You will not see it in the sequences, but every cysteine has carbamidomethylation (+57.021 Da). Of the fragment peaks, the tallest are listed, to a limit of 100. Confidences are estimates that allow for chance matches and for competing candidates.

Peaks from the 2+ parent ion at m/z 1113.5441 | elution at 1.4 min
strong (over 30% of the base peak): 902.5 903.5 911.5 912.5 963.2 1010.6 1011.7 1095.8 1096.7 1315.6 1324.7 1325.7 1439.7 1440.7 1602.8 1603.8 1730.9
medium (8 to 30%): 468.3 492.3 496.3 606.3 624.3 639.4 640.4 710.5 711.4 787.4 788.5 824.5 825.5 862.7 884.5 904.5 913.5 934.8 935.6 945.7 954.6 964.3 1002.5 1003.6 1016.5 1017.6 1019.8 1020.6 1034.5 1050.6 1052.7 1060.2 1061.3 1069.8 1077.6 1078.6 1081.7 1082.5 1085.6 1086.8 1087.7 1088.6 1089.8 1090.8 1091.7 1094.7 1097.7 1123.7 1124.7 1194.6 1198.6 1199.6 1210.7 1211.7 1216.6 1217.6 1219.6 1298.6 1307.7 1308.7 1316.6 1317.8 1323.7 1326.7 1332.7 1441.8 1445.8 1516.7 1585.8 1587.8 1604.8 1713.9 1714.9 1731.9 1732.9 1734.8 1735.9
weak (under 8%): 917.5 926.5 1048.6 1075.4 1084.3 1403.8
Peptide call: STLGHQYDNSLVSNAFGFLR
ID confidence: high
PTMs: none
Explained intensity: 60%
Bonds covered: 13 of 19
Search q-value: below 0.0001
Order not fixed by the main ion series: S1-L3, G4-H5, G17-R20
Peak labels: [(468.3, "a5"), (492.3, "y4"), (496.3, "b5"), (606.3, "b6-H2O"), (624.3, "b6"), (639.4, "y5"), (640.4, "y5 isotope"), (710.5, "y6"), (787.4, "b7"), (788.5, "b7 isotope"), (824.5, "y7"), (825.5, "y7 isotope"), (902.5, "b8"), (911.5, "y8"), (912.5, "y8 isotope"), (963.2, "y17(2+)"), (1010.6, "y9"), (1011.7, "y9 isotope"), (1016.5, "b9"), (1017.6, "b9 isotope"), (1075.4, "a10"), (1123.7, "y10"), (1124.7, "y10 isotope"), (1198.6, "b11-H2O"), (1199.6, "b11-H2O isotope"), (1210.7, "y11"), (1211.7, "y11 isotope"), (1216.6, "b11"), (1217.6, "b11 isotope"), (1298.6, "b12-NH3"), (1307.7, "y12-NH3"), (1308.7, "y12-NH3 isotope"), (1315.6, "b12"), (1316.6, "b12 isotope"), (1324.7, "y12"), (1325.7, "y12 isotope"), (1439.7, "y13"), (1440.7, "y13 isotope"), (1516.7, "b14"), (1585.8, "y14-NH3"), (1587.8, "b15"), (1602.8, "y14"), (1603.8, "y14 isotope"), (1713.9, "y15-NH3"), (1714.9, "y15-NH3 isotope"), (1730.9, "y15"), (1731.9, "y15 isotope"), (1734.8, "b16"), (1735.9, "b16 isotope")]

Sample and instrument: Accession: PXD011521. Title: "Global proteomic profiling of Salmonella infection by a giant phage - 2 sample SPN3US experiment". The proteins had been digested by trypsin. Instrument: LTQ Orbitrap Velos. Expect fragment mass errors of up to 0.5 m/z.